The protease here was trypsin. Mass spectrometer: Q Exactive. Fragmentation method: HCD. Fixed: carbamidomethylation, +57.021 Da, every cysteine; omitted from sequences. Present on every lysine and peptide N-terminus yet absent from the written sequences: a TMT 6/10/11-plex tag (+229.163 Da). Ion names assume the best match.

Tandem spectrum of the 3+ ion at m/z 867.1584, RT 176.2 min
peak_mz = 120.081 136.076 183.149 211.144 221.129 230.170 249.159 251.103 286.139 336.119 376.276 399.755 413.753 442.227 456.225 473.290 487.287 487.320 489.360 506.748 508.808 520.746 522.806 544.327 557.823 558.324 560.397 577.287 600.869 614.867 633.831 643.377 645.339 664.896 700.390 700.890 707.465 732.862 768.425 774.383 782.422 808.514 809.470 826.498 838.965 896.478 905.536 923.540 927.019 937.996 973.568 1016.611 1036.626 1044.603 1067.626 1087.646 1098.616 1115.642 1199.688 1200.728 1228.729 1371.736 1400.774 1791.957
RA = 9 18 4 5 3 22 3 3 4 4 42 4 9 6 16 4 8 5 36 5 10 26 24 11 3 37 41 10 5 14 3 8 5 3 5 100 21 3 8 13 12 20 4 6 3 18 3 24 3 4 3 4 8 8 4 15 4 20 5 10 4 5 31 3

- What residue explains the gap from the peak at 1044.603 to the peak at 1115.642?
  The match is alanine (A): gap 71.039, residue mass 71.037.

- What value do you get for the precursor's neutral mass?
  It is 2598.453 Da, since (m/z − 1.00728) × 3 gives that value.

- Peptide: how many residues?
  Peptide length = 19 residues.

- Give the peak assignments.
  376.276 (y1) | 489.360 (y2) | 560.397 (y3) | 707.465 (y4) | 808.514 (y5) | 923.540 (y6) | 1036.626 (y7) | 1199.688 (y8) | 1371.736 (y10) | 487.320 (b2) | 826.498 (b5) | 413.753 (b5(2+)) | 973.568 (b6) | 487.287 (b6(2+)) | 1044.603 (b7) | 522.806 (b7(2+)) | 1115.642 (b8) | 558.324 (b8(2+)) | 1228.729 (b9) | 614.867 (b9(2+)) | 643.377 (b10(2+)) | 1400.774 (b11) | 700.890 (b11(2+)) | 782.422 (b12(2+)) | 838.965 (b13(2+)) | 1791.957 (b14) | 896.478 (b14(2+)) | 905.536 (y6-H2O) | 809.470 (b5-NH3) | 1098.616 (b8-NH3) | 937.996 (b15-H2O(2+)) | 1016.611 (a7) | 1087.646 (a8) | 1200.728 (a9) | 183.149 (int PL-CO) | 211.144 (int PL) | 286.139 (int IGD) | 336.119 (int GDY) | 120.081 (immonium F) | 136.076 (immonium Y) | 230.170 (cleaved tag)

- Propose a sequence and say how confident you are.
  TRPLEFAAIGDYLDTFALK (99%)